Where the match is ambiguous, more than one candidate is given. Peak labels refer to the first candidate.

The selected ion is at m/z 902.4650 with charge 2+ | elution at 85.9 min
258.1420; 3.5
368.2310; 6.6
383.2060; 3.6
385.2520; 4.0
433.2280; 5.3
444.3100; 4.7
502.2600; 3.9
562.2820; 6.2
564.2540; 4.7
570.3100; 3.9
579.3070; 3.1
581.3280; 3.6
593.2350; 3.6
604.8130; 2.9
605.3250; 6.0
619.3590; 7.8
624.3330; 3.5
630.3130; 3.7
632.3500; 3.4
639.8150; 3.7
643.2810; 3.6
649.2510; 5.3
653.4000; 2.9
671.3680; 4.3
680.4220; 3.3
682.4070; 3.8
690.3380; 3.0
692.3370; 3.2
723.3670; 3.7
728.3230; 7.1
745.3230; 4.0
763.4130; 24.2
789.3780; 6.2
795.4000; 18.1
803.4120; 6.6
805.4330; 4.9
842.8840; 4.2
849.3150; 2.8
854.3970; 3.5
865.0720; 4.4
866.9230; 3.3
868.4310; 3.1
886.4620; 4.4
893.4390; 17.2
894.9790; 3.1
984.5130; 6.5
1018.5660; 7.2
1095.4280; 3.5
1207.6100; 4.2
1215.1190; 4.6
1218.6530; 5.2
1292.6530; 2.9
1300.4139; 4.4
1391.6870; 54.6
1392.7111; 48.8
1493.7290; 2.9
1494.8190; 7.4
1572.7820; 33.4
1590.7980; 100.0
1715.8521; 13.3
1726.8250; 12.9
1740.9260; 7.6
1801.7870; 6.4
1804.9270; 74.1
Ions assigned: y5 at 619.3590, y10 at 1207.6100, y12 +PS at 1391.6870, y14^2+ +PT at 795.4000, y7-17 at 893.4390, y14-17 at 1572.7820, b6-18 at 579.3070
Candidate sequences:
1. TLPTPSPEAYQAM(ox)LLR [90%]
Chemical formula: C80H130N20O25S
Calculated monoisotopic mass: 1802.9237 Da
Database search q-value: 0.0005

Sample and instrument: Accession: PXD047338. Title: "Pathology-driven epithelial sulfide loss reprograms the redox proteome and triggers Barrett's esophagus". Species: Homo sapiens. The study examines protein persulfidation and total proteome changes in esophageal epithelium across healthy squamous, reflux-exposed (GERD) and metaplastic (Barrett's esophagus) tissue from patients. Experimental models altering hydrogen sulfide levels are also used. Biopsies lysed in HEN buffer with NBF-Cl; persulfidated proteins enriched (dimedone-based switch) or total proteome after methanol/chloroform precipitation; trypsin digestion, HLB desalting; nanoLC C18 gradient, timsTOF Pro 2 PASEF DDA; PEAKS Online. Recorded for this sample: material: esophageal biopsy. Cleaved with trypsin. Acquired on timsTOF Pro 2.